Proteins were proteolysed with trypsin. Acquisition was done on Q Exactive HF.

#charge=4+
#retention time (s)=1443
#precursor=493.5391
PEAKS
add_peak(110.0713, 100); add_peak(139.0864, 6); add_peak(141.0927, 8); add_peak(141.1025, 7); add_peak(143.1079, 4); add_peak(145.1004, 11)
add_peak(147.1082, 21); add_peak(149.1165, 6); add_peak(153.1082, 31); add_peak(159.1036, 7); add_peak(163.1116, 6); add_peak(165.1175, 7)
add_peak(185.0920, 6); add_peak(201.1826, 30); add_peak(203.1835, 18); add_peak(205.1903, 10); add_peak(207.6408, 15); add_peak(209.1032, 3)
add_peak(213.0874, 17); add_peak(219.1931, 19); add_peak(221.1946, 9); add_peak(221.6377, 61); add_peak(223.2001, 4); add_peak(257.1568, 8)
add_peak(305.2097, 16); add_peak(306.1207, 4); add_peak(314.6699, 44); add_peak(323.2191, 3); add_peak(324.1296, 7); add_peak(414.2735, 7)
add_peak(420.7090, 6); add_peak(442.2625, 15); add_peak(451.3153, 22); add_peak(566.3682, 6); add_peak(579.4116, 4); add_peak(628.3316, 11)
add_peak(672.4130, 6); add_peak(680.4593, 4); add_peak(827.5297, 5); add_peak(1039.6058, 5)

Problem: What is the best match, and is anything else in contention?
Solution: [iTRAQ8plex]-HADPDFTK[iTRAQ8plex]K[iTRAQ8plex] (99%)

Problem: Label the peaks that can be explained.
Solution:
y1	451.32
y4++	566.37
y6++	672.41
b1++	221.64
b2++	257.16
b3	628.33
b3++	314.67
b5++	420.71
a1	414.27
int. DP-CO	185.09
int. DP	213.09
imm H	110.07
intact tag	305.21